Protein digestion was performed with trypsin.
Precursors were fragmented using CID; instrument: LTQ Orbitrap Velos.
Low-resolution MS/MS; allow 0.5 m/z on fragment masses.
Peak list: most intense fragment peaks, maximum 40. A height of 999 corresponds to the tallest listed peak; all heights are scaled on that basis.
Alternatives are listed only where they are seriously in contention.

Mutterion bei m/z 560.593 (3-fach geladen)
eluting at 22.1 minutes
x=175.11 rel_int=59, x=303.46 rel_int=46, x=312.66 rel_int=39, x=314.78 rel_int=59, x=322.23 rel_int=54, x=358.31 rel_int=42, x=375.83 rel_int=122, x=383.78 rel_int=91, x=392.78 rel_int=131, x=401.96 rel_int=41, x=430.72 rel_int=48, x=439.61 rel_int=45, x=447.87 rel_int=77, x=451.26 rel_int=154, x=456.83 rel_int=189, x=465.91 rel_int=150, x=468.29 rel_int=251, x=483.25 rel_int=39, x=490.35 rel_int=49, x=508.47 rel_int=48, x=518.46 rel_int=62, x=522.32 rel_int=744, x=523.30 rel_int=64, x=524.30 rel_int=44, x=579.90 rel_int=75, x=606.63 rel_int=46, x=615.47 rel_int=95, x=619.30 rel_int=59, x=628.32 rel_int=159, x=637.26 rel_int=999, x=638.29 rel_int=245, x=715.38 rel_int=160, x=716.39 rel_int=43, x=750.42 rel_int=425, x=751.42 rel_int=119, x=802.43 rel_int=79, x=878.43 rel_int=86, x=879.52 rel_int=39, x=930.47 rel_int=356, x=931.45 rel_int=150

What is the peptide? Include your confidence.
(+304.21)-YC(+57.02)SSQIDAEM(+15.99)R (prob. 99%)

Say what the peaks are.
175.11 (y1), 322.23 (y2), 375.83 (y6++), 430.72 (y7-H2O++), 451.26 (y3), 456.83 (b5-H2O++), 465.91 (b5++), 468.29 (b1), 483.25 (y8++), 522.32 (y4 or b6++), 579.90 (b7++), 615.47 (b8++), 619.30 (y5-H2O), 628.32 (b2), 637.26 (y5), 638.29 (y5 iso1), 715.38 (b3), 716.39 (b3 iso1), 750.42 (y6), 751.42 (y6 iso1), 802.43 (b4), 878.43 (y7), 879.52 (y7 iso1), 930.47 (b5), 931.45 (b5 iso1)